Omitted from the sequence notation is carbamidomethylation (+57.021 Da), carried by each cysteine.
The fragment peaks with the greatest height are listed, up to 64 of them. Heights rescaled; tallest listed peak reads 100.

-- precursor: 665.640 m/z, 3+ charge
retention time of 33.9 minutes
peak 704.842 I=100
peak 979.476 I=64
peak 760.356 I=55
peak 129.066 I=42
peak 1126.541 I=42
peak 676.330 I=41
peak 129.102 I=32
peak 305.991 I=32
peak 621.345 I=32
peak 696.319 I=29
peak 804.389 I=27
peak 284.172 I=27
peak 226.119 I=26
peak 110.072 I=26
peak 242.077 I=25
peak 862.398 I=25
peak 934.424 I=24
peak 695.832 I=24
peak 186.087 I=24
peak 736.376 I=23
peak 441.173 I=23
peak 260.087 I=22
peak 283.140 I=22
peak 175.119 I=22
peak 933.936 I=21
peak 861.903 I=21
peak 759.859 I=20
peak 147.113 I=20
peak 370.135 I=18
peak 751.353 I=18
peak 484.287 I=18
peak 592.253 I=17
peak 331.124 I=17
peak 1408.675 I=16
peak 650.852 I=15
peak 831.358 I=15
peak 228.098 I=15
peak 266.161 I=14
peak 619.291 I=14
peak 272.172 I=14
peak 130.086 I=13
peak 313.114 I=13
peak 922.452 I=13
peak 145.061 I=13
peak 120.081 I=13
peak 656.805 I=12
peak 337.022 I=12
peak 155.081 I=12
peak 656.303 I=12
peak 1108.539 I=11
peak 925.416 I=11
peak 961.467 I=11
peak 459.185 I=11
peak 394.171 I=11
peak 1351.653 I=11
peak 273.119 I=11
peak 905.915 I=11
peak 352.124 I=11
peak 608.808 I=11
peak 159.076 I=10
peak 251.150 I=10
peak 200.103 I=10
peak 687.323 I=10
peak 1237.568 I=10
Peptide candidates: {"GAGSDAQGPQFGWDHSLHK": "99%"}
Mods: none | Elemental formula: C87H123N27O28 | Calculated mass: 1993.9031 Da | Bond coverage: 15 of 18 | Species: Homo sapiens | Observed mass: 1993.898 Da
Matched peaks:
peak 704.842 I=100 "y12²⁺"
peak 979.476 I=64 "y8"
peak 760.356 I=55 "y13-NH3²⁺"
peak 129.066 I=42 "b2"
peak 1126.541 I=42 "y9"
peak 676.330 I=41 "y11²⁺"
peak 129.102 I=32 "y1-H2O"
peak 305.991 I=32 "?"
peak 621.345 I=32 "y5"
peak 696.319 I=29 "?"
peak 804.389 I=27 "y14²⁺"
peak 284.172 I=27 "y2"
peak 226.119 I=26 "int(PQ)"
peak 110.072 I=26 "immonium H"
peak 242.077 I=25 "int(GSD-H2O)"
peak 862.398 I=25 "y15²⁺+i"
peak 934.424 I=24 "?"
peak 695.832 I=24 "y12-H2O²⁺"
peak 186.087 I=24 "b3"
peak 736.376 I=23 "y6"
peak 441.173 I=23 "b6-H2O"
peak 260.087 I=22 "int(GSD)"
peak 283.140 I=22 "int(QGP)"
peak 175.119 I=22 "?"
peak 933.936 I=21 "y17²⁺"
peak 861.903 I=21 "y15²⁺"
peak 759.859 I=20 "y13-H2O²⁺"
peak 147.113 I=20 "y1"
peak 370.135 I=18 "b5-H2O"
peak 751.353 I=18 "?"
peak 484.287 I=18 "y4"
peak 592.253 I=17 "?"
peak 331.124 I=17 "int(AGSD)"
peak 1408.675 I=16 "y12"
peak 650.852 I=15 "?"
peak 831.358 I=15 "?"
peak 228.098 I=15 "?"
peak 266.161 I=14 "y2-H2O"
peak 619.291 I=14 "y10-NH3²⁺"
peak 272.172 I=14 "?"
peak 130.086 I=13 "y1-NH3"
peak 313.114 I=13 "?"
peak 922.452 I=13 "y7"
peak 145.061 I=13 "int(GS)"
peak 120.081 I=13 "immonium F"
peak 656.805 I=12 "?"
peak 337.022 I=12 "?"
peak 155.081 I=12 "int(GP)"
peak 656.303 I=12 "?"
peak 1108.539 I=11 "y9-H2O"
peak 925.416 I=11 "y17-NH3²⁺"
peak 961.467 I=11 "y8-H2O"
peak 459.185 I=11 "b6"
peak 394.171 I=11 "?"
peak 1351.653 I=11 "y11"
peak 273.119 I=11 "b4"
peak 905.915 I=11 "?"
peak 352.124 I=11 "?"
peak 608.808 I=11 "?"
peak 159.076 I=10 "?"
peak 251.150 I=10 "int(LH)"
peak 200.103 I=10 "int(AQ)"
peak 687.323 I=10 "?"
peak 1237.568 I=10 "y10-NH3"

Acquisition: Biological source: Homo sapiens. Fragmentation method: HCD.